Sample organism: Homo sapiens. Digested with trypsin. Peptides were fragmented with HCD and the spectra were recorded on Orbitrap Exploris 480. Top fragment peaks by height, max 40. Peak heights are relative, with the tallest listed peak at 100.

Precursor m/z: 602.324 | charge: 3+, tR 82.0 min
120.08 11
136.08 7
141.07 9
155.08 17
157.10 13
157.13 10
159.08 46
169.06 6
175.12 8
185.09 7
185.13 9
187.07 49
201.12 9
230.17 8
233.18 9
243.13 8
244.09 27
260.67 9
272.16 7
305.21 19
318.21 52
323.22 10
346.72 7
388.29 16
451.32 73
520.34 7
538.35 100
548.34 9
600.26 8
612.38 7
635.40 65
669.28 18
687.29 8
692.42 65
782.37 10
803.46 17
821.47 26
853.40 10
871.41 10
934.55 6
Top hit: DAGEGGLSLAIEGPSK(+304.21)
Estimated probability: 99%
Molecular formula: C71[13C]7H130N18[15N]2O28; Share of listed intensity explained: 88%; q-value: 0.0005; Species: Homo sapiens; Measured neutral mass: 1803.950 Da; Residues the ladder does not order: D1-A2, E4-L7, L9-A10
What each peak is: 155.08 (GP internal) | 157.10 (PS-CO internal) | 157.13 (LA-CO internal) | 159.08 (a2) | 169.06 (b2-H2O) | 185.09 (PS internal) | 185.13 (LA internal) | 187.07 (b2) | 201.12 (LS internal) | 243.13 (IE internal) | 244.09 (b3) | 260.67 (y2-H2O(2+)) | 272.16 (SLA internal) | 305.21 (whole tag) | 318.21 (y3(2+)) | 346.72 (y4(2+)) | 451.32 (y1) | 520.34 (y2-H2O) | 538.35 (y2) | 600.26 (b7) | 635.40 (y3) | 669.28 (b8-H2O) | 687.29 (b8) | 692.42 (y4) | 782.37 (b9-H2O) | 803.46 (y5-H2O) | 821.47 (y5) | 853.40 (b10-H2O) | 871.41 (b10) | 934.55 (y6)